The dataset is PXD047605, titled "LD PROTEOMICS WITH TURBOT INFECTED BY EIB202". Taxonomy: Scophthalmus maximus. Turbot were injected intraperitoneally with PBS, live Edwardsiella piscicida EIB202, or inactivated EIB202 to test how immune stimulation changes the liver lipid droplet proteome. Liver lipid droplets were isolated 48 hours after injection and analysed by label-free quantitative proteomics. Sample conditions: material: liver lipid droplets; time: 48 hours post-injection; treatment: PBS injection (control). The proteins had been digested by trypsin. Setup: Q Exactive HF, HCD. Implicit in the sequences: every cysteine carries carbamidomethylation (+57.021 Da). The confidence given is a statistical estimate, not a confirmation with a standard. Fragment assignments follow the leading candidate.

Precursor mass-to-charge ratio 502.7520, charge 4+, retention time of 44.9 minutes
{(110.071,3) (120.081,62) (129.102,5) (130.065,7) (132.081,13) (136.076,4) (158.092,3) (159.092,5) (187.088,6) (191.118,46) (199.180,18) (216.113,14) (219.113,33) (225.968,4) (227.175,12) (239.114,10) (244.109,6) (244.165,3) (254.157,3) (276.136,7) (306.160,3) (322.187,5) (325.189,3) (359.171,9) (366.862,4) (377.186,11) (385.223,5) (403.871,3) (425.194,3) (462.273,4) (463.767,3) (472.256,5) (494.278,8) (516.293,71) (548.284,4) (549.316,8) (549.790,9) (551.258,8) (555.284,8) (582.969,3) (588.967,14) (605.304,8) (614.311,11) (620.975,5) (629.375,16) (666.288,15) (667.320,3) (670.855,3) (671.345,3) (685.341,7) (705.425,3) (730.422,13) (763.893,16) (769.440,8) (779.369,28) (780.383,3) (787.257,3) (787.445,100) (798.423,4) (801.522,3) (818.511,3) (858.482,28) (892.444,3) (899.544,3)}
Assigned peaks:
306.160  y2 +MR
548.284  y4 +LE
685.341  y5 +H
798.423  y6 +L
463.767  y7++ +K
549.790  y9++ +GD
366.862  y9+++
614.311  y10++ +E
670.855  y11++ +L
763.893  y12++ +W
555.284  y13+++ +H
588.967  y14+++ +T
244.109  b2 +GW
158.092  y1-NH3
605.304  y10-H2O++
216.113  a2
110.071  immonium H
159.092  immonium W
Possible identities:
* GWTHWLEGDKLHLEMR [99%]
Theoretical neutral mass: 2006.9785 Da; Precursor error: +0.2 ppm; Intensity explained: 17%; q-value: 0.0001; Protein: Cellular retinoic acid-binding protein 1 (rbp5, A0A2U9AXT7); Position in protein: 109-124; Order not shown by the fragments: G1-W2, G8-D9, L13-E14, M15-R16